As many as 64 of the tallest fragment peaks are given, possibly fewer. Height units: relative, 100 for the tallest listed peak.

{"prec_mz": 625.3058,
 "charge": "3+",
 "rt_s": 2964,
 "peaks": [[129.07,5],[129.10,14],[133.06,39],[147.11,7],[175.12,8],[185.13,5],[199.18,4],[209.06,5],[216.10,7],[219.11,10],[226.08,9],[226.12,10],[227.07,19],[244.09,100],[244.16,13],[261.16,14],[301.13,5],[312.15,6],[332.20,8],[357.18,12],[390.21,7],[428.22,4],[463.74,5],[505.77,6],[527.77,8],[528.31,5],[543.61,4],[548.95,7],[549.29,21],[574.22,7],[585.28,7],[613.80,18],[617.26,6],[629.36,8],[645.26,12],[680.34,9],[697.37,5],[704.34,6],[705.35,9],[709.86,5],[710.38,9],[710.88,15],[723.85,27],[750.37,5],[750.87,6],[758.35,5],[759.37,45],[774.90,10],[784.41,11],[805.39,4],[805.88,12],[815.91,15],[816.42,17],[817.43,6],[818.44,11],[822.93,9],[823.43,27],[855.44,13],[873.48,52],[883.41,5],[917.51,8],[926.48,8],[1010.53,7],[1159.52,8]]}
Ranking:
- DQIASGEYHPFTGPLNK, secure, 99%
Mods: none | Formula: C84H124N22O27 | Calculated mass: 1872.9006 Da | Precursor error: -2.7 ppm | Explained intensity: 49% | Bonds covered: 10 of 16 | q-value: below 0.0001 | From protein: Nucleoside-binding protein (Pden_1766, A1B2W9) | Species: Paracoccus denitrificans
Peak labels: 147.11 is y1, 261.16 is y2, 528.31 is y5, 629.36 is y6, 873.48 is y8, 1010.53 is y9, 505.77 is y9++, 680.34 is y12++, 723.85 is y13++, 759.37 is y14++, 815.91 is y15++, 244.09 is b2, 357.18 is b3, 129.10 is y1-H2O, 750.37 is y14-H2O++, 226.08 is b2-H2O, 227.07 is b2-NH3, 216.10 is a2, 185.13 is int. IA, 301.13 is int. YH, 750.87 is y14-H2O++ isotope, 816.42 is y15++ isotope

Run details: Organism of origin: Paracoccus denitrificans SD1. Conditions of this sample: material: cells. Digest: trypsin. Mass spectrometer Orbitrap Exploris 480, fragmentation HCD.